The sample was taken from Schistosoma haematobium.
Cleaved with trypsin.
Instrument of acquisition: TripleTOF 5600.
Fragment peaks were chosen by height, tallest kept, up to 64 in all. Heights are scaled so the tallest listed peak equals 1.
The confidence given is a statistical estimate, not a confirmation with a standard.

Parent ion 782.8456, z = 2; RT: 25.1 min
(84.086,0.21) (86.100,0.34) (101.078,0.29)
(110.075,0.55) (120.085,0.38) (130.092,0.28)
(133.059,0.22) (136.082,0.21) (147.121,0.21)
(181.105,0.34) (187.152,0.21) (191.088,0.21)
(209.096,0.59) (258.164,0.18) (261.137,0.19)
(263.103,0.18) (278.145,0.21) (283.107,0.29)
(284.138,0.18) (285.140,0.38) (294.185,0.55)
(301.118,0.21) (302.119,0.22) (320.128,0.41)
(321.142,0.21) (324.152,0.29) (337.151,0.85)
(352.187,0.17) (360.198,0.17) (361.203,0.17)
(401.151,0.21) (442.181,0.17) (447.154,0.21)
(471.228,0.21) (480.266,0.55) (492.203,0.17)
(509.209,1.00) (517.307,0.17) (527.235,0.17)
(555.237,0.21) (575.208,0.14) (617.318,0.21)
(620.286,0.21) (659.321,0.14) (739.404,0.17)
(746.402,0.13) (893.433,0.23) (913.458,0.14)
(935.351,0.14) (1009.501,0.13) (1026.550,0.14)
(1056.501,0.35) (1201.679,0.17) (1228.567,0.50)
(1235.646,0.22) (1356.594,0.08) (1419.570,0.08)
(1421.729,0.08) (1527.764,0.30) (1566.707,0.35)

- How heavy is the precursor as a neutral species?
  It is 1563.677 Da, since (m/z − 1.00728) × 2 gives that value.

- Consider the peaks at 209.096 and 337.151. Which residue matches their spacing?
  The gap is 128.055, which matches glutamine (Q), residue mass 128.059.

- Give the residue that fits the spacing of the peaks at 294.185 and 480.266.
  The gap is 186.081, which matches tryptophan (W), residue mass 186.079.

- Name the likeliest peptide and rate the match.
  [Gln->pyro-Glu]-QPQGDYEFHWFK 99%

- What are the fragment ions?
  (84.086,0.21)[?] (86.100,0.34)[?] (101.078,0.29)[?]
(110.075,0.55)[Imm-H] (120.085,0.38)[?] (130.092,0.28)[?]
(133.059,0.22)[?] (136.082,0.21)[?] (147.121,0.21)[?]
(181.105,0.34)[?] (187.152,0.21)[?] (191.088,0.21)[?]
(209.096,0.59)[b_2] (258.164,0.18)[?] (261.137,0.19)[?]
(263.103,0.18)[?] (278.145,0.21)[?] (283.107,0.29)[?]
(284.138,0.18)[?] (285.140,0.38)[?] (294.185,0.55)[y_2]
(301.118,0.21)[int. QGD] (302.119,0.22)[?] (320.128,0.41)[b_3-NH3]
(321.142,0.21)[?] (324.152,0.29)[?] (337.151,0.85)[b_3]
(352.187,0.17)[?] (360.198,0.17)[?] (361.203,0.17)[?]
(401.151,0.21)[?] (442.181,0.17)[?] (447.154,0.21)[?]
(471.228,0.21)[?] (480.266,0.55)[y_3] (492.203,0.17)[?]
(509.209,1.00)[b_5] (517.307,0.17)[?] (527.235,0.17)[?]
(555.237,0.21)[?] (575.208,0.14)[?] (617.318,0.21)[y_4]
(620.286,0.21)[?] (659.321,0.14)[?] (739.404,0.17)[?]
(746.402,0.13)[?] (893.433,0.23)[y_6] (913.458,0.14)[?]
(935.351,0.14)[?] (1009.501,0.13)[?] (1026.550,0.14)[?]
(1056.501,0.35)[y_7] (1201.679,0.17)[?] (1228.567,0.50)[y_9]
(1235.646,0.22)[?] (1356.594,0.08)[y_10] (1419.570,0.08)[?]
(1421.729,0.08)[?] (1527.764,0.30)[?] (1566.707,0.35)[?]

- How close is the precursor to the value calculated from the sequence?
  We calculate m/z 782.8464, so the error is -1.0 ppm.

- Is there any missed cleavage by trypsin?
  No missed cleavages.

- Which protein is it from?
  Uncharacterized protein (MS3_00009473, A0A6A5DWL0), residues 353 to 364; number of other genes with the same peptide: 1.